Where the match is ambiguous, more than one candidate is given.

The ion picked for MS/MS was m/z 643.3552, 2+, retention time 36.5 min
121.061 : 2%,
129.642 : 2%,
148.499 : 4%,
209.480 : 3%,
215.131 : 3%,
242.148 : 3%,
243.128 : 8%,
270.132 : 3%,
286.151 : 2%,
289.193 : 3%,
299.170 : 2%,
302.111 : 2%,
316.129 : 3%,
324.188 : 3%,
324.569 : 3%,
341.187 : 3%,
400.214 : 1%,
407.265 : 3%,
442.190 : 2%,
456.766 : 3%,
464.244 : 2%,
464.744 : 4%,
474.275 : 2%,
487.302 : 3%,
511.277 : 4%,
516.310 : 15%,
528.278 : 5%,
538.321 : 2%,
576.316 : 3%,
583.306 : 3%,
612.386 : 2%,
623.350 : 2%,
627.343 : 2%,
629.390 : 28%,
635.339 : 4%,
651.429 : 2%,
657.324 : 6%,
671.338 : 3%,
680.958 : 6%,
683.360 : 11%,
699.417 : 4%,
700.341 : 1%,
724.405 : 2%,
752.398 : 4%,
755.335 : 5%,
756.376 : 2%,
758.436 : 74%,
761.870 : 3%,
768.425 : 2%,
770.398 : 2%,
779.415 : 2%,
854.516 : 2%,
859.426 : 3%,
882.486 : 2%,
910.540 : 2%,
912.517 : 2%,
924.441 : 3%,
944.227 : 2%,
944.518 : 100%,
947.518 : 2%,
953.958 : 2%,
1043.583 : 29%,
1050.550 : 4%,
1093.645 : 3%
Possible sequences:
- ELVWELVQAAK, 99%
PTMs: none; Chemical formula: C60H96N14O17; Backbone bonds with an ion: 5 of 10; From protein: 3'(2'),5'-bisphosphate nucleotidase (PDIGIT_LOCUS3523, A0A9W4U6U9); Protein's organism: Periconia digitata; Precursor neutral mass: 1284.696 Da; Stretches of unproven order: E1-L2, V7-K11
Peak annotations: 944.52 y(8), 758.44 y(7), 1043.58 y(9), 629.39 y(6), 516.31 y(5), 243.13 b(2), 657.32 b(5), 528.28 b(4), 752.40 b(6)-H2O, 1050.55 b(9)-H2O, 324.19 b(3)-H2O, 316.13 int WE, 464.24 y(8)-NH3++, 770.40 b(6), 286.15 int VW, 299.17 int VQA, 400.21 y(4)-NH3

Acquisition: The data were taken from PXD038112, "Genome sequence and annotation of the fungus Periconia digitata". The sample comes from Periconia digitata. Sample conditions: strain: Y3 (CNCM I-4278); material: mycelium. The digest was prepared with trypsin. The instrument was timsTOF Pro.